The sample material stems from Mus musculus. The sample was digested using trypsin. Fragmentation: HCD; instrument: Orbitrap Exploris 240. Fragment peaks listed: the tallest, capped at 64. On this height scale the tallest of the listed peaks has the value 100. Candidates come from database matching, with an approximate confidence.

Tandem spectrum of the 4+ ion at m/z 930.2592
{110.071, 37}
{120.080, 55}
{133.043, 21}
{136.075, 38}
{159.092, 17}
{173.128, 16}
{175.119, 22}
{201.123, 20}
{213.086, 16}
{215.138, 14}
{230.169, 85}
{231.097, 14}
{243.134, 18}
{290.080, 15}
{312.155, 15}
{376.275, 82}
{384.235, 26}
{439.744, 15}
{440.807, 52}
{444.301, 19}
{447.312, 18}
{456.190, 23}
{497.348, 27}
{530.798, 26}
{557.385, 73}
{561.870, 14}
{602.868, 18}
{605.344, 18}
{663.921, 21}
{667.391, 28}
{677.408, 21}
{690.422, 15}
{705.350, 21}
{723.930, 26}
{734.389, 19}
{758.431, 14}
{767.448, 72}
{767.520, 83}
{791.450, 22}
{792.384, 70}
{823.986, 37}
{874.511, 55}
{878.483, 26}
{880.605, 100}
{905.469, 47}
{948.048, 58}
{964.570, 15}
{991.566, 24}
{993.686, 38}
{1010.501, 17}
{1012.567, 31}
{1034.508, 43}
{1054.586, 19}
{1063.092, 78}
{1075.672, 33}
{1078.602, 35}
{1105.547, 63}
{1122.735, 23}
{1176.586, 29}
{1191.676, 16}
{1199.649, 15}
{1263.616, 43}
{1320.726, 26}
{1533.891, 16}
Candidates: {"LRNPPVNSLSLEC[Carbamidomethyl]LTEFTISLEK[TMT6plex]LENDK[TMT6plex]": "almost certain, 99%"}
PTMs: carbamidomethylation on C13, a TMT 6/10/11-plex tag on K23 and a TMT 6/10/11-plex tag on K28 | Molecular formula: C158[13C]8H275N39[15N]2O52S | Monoisotopic mass: 3717.0065 Da | Bonds covered: 20 of 27 | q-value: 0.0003 | Protein match: Enoyl-CoA delta isomerase 1, mitochondrial (Eci1, P42125) | Location: 49-76 | Measured neutral mass: 3717.008 Da
Annotation:
120.080  immonium F
133.043  immonium C(cam)
173.128  internal-SL-CO
201.123  internal-SL
213.086  internal-TE-H2O
215.138  internal-LT
230.169  intact tag
231.097  internal-TE
243.134  internal-LE
290.080  internal-EC[Carbamidomethyl]
376.275  y1
384.235  b3
439.744  b8²⁺
530.798  b10-H2O²⁺
602.868  y6²⁺
605.344  y3
667.391  y7²⁺
677.408  b6
723.930  y8²⁺
734.389  y4
767.448  y9²⁺
791.450  b7
823.986  y10²⁺
874.511  y11²⁺
878.483  b8
948.048  y12²⁺
991.566  b9
1012.567  y13²⁺
1054.586  y14-NH3²⁺
1063.092  y14²⁺
1078.602  b10
1191.676  b11
1199.649  y16²⁺
1320.726  b12
1533.891  y9